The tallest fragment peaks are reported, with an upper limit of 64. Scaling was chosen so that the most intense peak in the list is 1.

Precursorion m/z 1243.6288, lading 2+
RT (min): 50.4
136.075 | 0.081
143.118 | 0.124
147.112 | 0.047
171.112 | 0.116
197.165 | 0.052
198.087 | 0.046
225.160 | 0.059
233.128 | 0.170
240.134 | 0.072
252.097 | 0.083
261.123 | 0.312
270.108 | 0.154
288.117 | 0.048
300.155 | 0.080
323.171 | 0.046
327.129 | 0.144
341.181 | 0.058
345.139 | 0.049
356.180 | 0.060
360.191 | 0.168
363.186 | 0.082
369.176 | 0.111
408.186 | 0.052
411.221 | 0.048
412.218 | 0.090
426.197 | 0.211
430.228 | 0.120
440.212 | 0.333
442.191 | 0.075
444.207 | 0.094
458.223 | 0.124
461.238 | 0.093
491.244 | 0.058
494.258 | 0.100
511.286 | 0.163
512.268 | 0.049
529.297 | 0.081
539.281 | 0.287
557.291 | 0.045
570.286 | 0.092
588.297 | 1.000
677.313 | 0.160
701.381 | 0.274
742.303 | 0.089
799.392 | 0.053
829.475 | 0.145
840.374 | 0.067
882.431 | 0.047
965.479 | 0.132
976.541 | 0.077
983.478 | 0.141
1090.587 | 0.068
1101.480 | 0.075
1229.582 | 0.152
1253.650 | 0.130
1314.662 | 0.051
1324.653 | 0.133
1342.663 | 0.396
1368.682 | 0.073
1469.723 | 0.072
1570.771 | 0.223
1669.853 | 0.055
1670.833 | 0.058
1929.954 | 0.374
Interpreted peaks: 588.297 [y6+], 1929.954 [y17+], 440.212 [b5-H2O+], 261.123 [int PY], 539.281 [b6-H2O+], 701.381 [y7+], 1570.771 [y14+], 233.128 [int PY-CO], 360.191 [int VPY], 677.313 [int PYVTTD], 270.108 [int EGT-H2O], 829.475 [y8+], 965.479 [y17++], 1253.650 [y11+], 458.223 [b5+], 143.118 [a2+], 430.228 [a5+], 171.112 [b2+], 461.238 [int TVPY], 570.286 [y6-H2O+], 363.186 [y3+], 136.075 [Imm-Y], 529.297 [a6+], 300.155 [b3+], 976.541 [y9+], 442.191 [int PGASE], 1368.682 [y12+], 1469.723 [y13+], 1090.587 [y10+], 491.244 [y5+], 1669.853 [y15+], 799.392 [b8-H2O+], 345.139 [int GASE], 288.117 [int EGT], 147.112 [y1+], 557.291 [b6+]
Best match: GIEGTVPYVTTDYNFKLPGASEK
Probability: 0.99
Modified residues: none; Calculated mass: 2485.2377 Da; Mass error: +2.2 ppm; Bonds covered: 17 of 22; Protein: Polynucleotide 5'-hydroxyl-kinase NOL9 (NOL9, Q5SY16); Position in protein: 655-677; Observed mass: 2485.243 Da; Order not shown by the fragments: G1-I2, G4-T5, P7-Y8, G19-A20, S21-E22

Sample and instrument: Sample species: Homo sapiens. Conditions of this sample: clinical group: histologically normal; time: fetal; material: testis; extract: basic reversed-phase peptide fractionation; method: basic reversed-phase fractionation, LTQ Orbitrap Elite; fraction: 26. Proteolytic enzyme: trypsin. The fragmentation method was HCD.